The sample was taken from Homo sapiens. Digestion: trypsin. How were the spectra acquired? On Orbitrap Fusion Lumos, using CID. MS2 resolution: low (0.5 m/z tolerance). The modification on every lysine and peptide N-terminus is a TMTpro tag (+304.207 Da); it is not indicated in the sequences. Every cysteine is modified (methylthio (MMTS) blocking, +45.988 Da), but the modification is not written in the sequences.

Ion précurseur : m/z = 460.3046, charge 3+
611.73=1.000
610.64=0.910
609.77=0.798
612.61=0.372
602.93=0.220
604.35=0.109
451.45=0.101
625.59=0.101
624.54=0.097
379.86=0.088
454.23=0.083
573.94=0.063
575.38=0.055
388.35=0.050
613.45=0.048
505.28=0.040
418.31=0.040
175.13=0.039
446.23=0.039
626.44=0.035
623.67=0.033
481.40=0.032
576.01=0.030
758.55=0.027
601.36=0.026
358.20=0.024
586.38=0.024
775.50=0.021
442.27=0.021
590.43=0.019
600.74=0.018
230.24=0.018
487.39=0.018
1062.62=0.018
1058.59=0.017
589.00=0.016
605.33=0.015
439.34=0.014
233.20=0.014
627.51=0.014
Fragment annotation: y1 (175.13), y4 (775.50), y4(2+) (388.35), y6(2+) (481.40), b1 (418.31), b2 (505.28), b3 (604.35), b6(2+) (602.93), y4-17 (758.55), y4-17(2+) (379.86), b3-18 (586.38), parent-18(3+) (454.23), b3 isotope (605.33)
Sequence: ISVPAKR
Probability correct: 90%
Alternative assignments: none
Mods: only the fixed ones
Monoisotopic mass: 1377.8953 Da
Share of listed intensity explained: 17%
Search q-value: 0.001
Residues the ladder does not order: P4-K6